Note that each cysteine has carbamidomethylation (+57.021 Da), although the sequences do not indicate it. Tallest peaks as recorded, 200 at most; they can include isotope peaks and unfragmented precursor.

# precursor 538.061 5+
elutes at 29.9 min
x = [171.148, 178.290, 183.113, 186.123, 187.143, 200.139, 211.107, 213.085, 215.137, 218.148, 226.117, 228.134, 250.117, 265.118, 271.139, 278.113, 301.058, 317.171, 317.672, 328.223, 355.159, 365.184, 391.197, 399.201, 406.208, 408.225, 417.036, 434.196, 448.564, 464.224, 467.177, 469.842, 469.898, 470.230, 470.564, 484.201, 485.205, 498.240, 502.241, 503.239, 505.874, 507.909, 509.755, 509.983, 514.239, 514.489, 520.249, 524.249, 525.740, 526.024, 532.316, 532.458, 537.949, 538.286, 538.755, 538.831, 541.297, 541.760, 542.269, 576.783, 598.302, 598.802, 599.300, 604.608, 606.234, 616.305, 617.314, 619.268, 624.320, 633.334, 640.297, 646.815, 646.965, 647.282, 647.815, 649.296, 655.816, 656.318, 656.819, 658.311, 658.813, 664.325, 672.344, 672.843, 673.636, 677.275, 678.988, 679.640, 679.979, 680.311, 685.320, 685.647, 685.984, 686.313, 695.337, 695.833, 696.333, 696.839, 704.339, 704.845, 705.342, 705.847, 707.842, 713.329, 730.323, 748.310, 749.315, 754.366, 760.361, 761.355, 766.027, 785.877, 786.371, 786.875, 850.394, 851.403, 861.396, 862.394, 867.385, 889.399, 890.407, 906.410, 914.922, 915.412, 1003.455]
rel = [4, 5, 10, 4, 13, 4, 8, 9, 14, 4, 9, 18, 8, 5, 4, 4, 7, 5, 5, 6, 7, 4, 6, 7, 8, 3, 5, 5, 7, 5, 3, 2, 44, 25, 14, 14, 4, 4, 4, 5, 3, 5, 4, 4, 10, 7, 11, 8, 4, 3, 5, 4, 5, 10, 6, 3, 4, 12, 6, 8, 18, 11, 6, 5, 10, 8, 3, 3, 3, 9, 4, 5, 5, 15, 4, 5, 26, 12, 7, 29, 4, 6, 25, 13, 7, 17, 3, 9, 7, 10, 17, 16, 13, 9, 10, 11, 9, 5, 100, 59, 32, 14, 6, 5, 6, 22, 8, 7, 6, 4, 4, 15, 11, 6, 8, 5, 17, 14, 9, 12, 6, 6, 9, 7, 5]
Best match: LNYK(gg)PQEEYPDLSKHNNHM(ox)AK [99%]
Molecular formula: C116H176N34O38S | Theoretical neutral mass: 2685.2605 Da | Explained intensity: 59% | Cleavages seen: 16 of 20 | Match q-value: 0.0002 | Protein: Creatine kinase M-type (Ckm, P07310) | Location: 12-32 | Organism: Mus musculus | Order not fixed by the main ion series: L1-N2, P5-Q6, A20-K21
Fragment assignments:
- 200.139: a2
- 211.107: b2-17
- 213.085: PD internal
- 218.148: y2
- 226.117: PQ internal
- 228.134: b2
- 250.117: NY-28 internal
- 278.113: NY internal
- 317.171: b4(2+)
- 355.159: PQE internal
- 365.184: y3
- 391.197: b3
- 399.201: y10(3+)
- 406.208: YK(gg) internal
- 434.196: y7(2+)
- 469.898: y12(3+)
- 470.230: y12(3+) 13C
- 470.564: y12(3+) 13C2
- 484.201: PQEE internal
- 485.205: PQEE internal 13C
- 498.240: y8(2+)
- 502.241: y4
- 520.249: NYK(gg) internal
- 524.249: y13(3+)
- 541.297: PDLSK internal
- 541.760: y9(2+)
- 598.302: y10(2+)
- 598.802: y10(2+) 13C
- 599.300: y10(2+) 13C2
- 616.305: b4-17
- 617.314: b4-17 13C
- 633.334: b4
- 640.297: b9(2+)
- 646.815: y11-18(2+)
- 655.816: y11(2+)
- 656.318: y11(2+) 13C
- 656.819: y11(2+) 13C2
- 672.344: y12-64(2+)
- 672.843: y12-64(2+) 13C
- 680.311: b10-17(2+)
- 685.320: y17(3+)
- 695.337: y12-18(2+)
- 695.833: y12-17(2+)
- 696.333: y12-17(2+) 13C
- 696.839: y12-17(2+) 13C2
- 704.339: y12(2+)
- 704.845: y12(2+) 13C
- 705.342: y12(2+) 13C2
- 705.847: y12(2+) 13C3
- 730.323: y6
- 766.027: y18(3+)
- 785.877: y13(2+)
- 850.394: y14(2+)
- 867.385: y7
- 906.410: y15-17(2+)
- 914.922: y15(2+)

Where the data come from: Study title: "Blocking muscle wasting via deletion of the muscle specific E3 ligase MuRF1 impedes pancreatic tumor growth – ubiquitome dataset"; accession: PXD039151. The sample was taken from Mus musculus. Experimental condition: material: tibialis anterior muscle (pooled); extract: diGly (K-ε-GG) ubiquitin remnant peptide enrichment. The protease used was trypsin. Acquisition: HCD on Orbitrap Fusion Lumos.